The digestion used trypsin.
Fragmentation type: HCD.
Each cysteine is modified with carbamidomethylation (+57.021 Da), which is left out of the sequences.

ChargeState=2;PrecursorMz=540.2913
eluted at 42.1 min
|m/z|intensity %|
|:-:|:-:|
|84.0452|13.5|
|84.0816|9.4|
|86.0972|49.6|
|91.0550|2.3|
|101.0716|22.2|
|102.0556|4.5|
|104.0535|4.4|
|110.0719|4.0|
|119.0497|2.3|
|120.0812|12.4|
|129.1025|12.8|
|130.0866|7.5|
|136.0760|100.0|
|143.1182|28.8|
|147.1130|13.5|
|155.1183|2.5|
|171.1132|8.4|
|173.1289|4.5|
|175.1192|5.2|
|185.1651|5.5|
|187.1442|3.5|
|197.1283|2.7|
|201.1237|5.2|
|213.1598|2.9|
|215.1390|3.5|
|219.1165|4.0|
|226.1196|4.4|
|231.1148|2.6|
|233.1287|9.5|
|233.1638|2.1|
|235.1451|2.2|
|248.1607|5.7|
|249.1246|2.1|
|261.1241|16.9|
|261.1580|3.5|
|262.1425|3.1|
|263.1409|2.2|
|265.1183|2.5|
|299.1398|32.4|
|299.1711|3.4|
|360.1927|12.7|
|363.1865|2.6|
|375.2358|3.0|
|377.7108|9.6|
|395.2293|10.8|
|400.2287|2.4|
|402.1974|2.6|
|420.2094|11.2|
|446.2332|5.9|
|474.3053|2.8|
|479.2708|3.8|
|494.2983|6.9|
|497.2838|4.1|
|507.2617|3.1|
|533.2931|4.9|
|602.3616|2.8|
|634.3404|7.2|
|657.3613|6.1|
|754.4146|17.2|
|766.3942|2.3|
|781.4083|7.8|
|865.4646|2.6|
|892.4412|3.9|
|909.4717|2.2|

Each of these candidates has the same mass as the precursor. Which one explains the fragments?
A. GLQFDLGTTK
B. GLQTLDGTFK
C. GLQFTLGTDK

C. How many b and y ions does each candidate match? 8 for A, 6 for B and 10 for C.

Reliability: confident
Annotated peaks: 147.1130 (y1), 262.1425 (y2), 363.1865 (y3), 420.2094 (y4), 533.2931 (y5), 634.3404 (y6), 781.4083 (y7), 909.4717 (y8), 171.1132 (b2), 299.1711 (b3), 129.1025 (y1-H2O), 130.0866 (y1-NH3), 402.1974 (y4-H2O), 892.4412 (y8-NH3), 143.1182 (a2), 84.0452 (immonium Q-NH3), 84.0816 (immonium K-NH3), 86.0972 (immonium L/I), 101.0716 (immonium Q), 120.0812 (immonium F)
Probable co-eluting peptide: YYPYVFTK (2+, m/z 540.78): 248.1607 (y2), 395.2293 (y3), 494.2983 (y4), 657.3613 (y5), 754.4146 (y6)